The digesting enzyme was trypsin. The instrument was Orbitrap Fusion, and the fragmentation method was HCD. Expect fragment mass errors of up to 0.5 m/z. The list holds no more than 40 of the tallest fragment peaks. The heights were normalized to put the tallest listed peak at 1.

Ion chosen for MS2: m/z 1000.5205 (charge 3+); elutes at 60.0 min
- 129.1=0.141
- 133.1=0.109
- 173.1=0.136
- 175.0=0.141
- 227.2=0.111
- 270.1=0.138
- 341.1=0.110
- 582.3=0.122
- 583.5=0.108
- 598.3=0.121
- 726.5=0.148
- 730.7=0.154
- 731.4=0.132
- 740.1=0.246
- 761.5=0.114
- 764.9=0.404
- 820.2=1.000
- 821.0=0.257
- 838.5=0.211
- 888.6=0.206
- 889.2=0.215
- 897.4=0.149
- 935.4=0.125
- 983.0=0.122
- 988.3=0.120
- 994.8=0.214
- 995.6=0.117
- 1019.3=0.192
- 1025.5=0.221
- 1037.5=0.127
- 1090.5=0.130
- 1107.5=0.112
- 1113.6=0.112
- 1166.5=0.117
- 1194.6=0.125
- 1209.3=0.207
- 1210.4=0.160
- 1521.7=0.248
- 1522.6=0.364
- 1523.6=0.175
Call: EQIARGELKPGDALPTESALQTEFGVSR [high]
Modifications: none
Molecular formula: C129H211N37O45
Error: +1.2 ppm
Matched intensity: 30%
Backbone bonds with an ion: 8 of 27
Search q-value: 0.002
Measured neutral mass: 2998.540 Da
Assigned peaks:
- 129.1=0.141 ?
- 133.1=0.109 ?
- 173.1=0.136 ?
- 175.0=0.141 y(1)
- 227.2=0.111 ?
- 270.1=0.138 ?
- 341.1=0.110 ?
- 582.3=0.122 ?
- 583.5=0.108 ?
- 598.3=0.121 b(5)
- 726.5=0.148 ?
- 730.7=0.154 ?
- 731.4=0.132 ?
- 740.1=0.246 b(14)++
- 761.5=0.114 y(14)++
- 764.9=0.404 ?
- 820.2=1.000 ?
- 821.0=0.257 ?
- 838.5=0.211 ?
- 888.6=0.206 ?
- 889.2=0.215 ?
- 897.4=0.149 b(8)
- 935.4=0.125 ?
- 983.0=0.122 b(19)++
- 988.3=0.120 y(19)++
- 994.8=0.214 parent-H2O+++
- 995.6=0.117 ?
- 1019.3=0.192 ?
- 1025.5=0.221 b(9)
- 1037.5=0.127 ?
- 1090.5=0.130 y(10)-NH3
- 1107.5=0.112 y(10)
- 1113.6=0.112 ?
- 1166.5=0.117 ?
- 1194.6=0.125 y(11)
- 1209.3=0.207 b(23)-H2O++
- 1210.4=0.160 ?
- 1521.7=0.248 y(14)
- 1522.6=0.364 ?
- 1523.6=0.175 ?